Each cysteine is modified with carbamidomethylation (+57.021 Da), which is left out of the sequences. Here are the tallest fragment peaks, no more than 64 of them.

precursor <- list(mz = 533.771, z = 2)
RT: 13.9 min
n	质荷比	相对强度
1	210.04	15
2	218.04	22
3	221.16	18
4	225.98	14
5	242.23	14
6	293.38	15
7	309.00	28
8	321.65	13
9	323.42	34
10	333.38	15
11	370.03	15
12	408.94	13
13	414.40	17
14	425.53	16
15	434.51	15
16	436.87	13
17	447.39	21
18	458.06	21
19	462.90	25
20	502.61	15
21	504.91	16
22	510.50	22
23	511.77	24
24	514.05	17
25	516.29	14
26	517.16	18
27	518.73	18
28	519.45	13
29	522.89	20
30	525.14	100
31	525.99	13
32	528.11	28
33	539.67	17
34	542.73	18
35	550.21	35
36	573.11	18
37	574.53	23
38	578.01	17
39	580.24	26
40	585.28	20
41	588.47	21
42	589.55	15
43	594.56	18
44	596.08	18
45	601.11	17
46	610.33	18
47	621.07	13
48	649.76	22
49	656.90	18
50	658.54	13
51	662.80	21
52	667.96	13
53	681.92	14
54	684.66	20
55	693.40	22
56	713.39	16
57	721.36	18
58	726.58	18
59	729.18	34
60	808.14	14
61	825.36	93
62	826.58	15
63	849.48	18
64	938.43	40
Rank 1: KICDGFQAK (firm, 99%)
Modifications: only the fixed ones
Intensity explained: 27%
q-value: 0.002
Protein: V-type proton ATPase 116 kDa subunit a 3 (vha-6, G5EGP4)
Position in protein: 246-254
Neutral mass: 1065.527 Da
Interpreted peaks: [(218.04, "y2"), (242.23, "b2"), (333.38, "y6^2+"), (517.16, "b4"), (525.14, "precursor-H2O^2+"), (550.21, "y5"), (721.36, "b6"), (825.36, "y7"), (849.48, "b7"), (938.43, "y8")]

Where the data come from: Species sampled: Caenorhabditis elegans. Experimental condition: strain: N2; genotype: wild type; material: whole worms; time: young adult; extract: amyloid enrichment (water-recovered, NaCl-precipitated insoluble fraction). Enzyme: trypsin. Instrument: Orbitrap Fusion Lumos, HCD. Low-resolution MS/MS; allow 0.5 m/z on fragment masses.